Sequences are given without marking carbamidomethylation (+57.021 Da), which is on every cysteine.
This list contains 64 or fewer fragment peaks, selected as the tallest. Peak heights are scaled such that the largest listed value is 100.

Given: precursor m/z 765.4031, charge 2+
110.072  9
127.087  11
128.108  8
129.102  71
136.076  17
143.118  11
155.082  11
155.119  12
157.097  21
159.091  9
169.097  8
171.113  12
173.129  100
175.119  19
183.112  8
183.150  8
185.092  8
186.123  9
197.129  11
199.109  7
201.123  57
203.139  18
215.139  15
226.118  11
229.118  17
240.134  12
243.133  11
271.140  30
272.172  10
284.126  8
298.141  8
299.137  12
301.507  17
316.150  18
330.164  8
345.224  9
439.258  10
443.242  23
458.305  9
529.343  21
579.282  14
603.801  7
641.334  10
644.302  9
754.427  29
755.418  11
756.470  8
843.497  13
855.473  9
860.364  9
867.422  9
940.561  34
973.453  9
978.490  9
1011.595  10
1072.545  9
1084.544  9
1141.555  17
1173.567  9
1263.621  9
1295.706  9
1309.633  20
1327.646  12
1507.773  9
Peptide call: KWGAPTITNDGVSIA
Reliability: very strong
Next best: n/a
Molecular formula: C68H108N18O22; Theoretical neutral mass: 1528.7886 Da; Precursor mass error: +2.0 ppm; Bond coverage: 7 of 14; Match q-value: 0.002; Protein: Chaperonin GroEL (groL, A0ABY6I7C9); Location: 42-56; Observed mass: 1528.792 Da; Specificity: one end was not made by the enzyme; Residues whose order the peaks leave open: K1-A4, P5-T6, N9-D10, V12-S13, I14-A15
Interpreted peaks:
110.072  9 unassigned
127.087  11 unassigned
128.108  8 unassigned
129.102  71 unassigned
136.076  17 unassigned
143.118  11 unassigned
155.082  11 unassigned
155.119  12 unassigned
157.097  21 unassigned
159.091  9 imm(W)
169.097  8 unassigned
171.113  12 unassigned
173.129  100 unassigned
175.119  19 unassigned
183.112  8 unassigned
183.150  8 unassigned
185.092  8 unassigned
186.123  9 unassigned
197.129  11 unassigned
199.109  7 unassigned
201.123  57 unassigned
203.139  18 y2
215.139  15 unassigned
226.118  11 unassigned
229.118  17 unassigned
240.134  12 unassigned
243.133  11 unassigned
271.140  30 unassigned
272.172  10 unassigned
284.126  8 unassigned
298.141  8 unassigned
299.137  12 unassigned
301.507  17 unassigned
316.150  18 unassigned
330.164  8 unassigned
345.224  9 unassigned
439.258  10 unassigned
443.242  23 b4
458.305  9 unassigned
529.343  21 unassigned
579.282  14 unassigned
603.801  7 unassigned
641.334  10 b6
644.302  9 unassigned
754.427  29 b7
755.418  11 unassigned
756.470  8 unassigned
843.497  13 unassigned
855.473  9 b8
860.364  9 unassigned
867.422  9 unassigned
940.561  34 unassigned
973.453  9 unassigned
978.490  9 unassigned
1011.595  10 unassigned
1072.545  9 unassigned
1084.544  9 b10
1141.555  17 b11
1173.567  9 unassigned
1263.621  9 unassigned
1295.706  9 unassigned
1309.633  20 b13-18
1327.646  12 b13
1507.773  9 unassigned

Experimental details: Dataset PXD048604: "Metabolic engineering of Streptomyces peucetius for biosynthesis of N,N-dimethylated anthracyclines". Taxonomy: Streptomyces peucetius subsp. caesius. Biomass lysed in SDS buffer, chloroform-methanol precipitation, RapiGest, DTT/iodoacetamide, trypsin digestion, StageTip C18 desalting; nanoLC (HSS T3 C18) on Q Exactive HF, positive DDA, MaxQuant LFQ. Enzymatic digestion was performed using trypsin. Precursors were fragmented using HCD; instrument: Q Exactive HF.